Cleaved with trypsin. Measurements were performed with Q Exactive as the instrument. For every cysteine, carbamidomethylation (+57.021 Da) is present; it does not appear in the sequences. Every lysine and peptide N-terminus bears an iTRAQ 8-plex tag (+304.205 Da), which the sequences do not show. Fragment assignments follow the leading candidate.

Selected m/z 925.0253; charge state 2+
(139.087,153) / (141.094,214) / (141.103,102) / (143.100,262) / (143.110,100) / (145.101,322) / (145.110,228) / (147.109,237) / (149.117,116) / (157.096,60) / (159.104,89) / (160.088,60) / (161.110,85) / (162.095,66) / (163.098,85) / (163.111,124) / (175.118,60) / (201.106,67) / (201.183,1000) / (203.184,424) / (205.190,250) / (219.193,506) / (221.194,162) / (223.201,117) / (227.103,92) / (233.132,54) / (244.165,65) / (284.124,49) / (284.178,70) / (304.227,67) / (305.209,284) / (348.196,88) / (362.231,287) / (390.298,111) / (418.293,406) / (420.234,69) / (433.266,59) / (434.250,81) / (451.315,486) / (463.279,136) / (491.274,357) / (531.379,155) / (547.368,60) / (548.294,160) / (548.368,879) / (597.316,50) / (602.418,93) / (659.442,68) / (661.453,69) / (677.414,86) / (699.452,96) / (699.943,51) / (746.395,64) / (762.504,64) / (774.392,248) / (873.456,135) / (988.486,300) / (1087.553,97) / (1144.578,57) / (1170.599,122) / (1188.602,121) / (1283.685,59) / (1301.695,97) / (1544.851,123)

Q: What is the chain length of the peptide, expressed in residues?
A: The peptide has 12 residues.

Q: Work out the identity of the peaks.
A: {"451.315": "y1", "548.368": "y2", "661.453": "y3", "762.504": "y4", "362.231": "b1", "491.274": "b2", "548.294": "b3", "774.392": "b5", "873.456": "b6", "988.486": "b7", "1087.553": "b8", "1188.602": "b9", "1301.695": "b10", "1170.599": "b9-H2O", "1283.685": "b10-H2O", "463.279": "a2", "746.395": "a5", "284.124": "internal-EGP", "305.209": "intact tag"}

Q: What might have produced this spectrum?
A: GEGPEVDVTLPK (confident, 99%)

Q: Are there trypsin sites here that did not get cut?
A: No missed sites.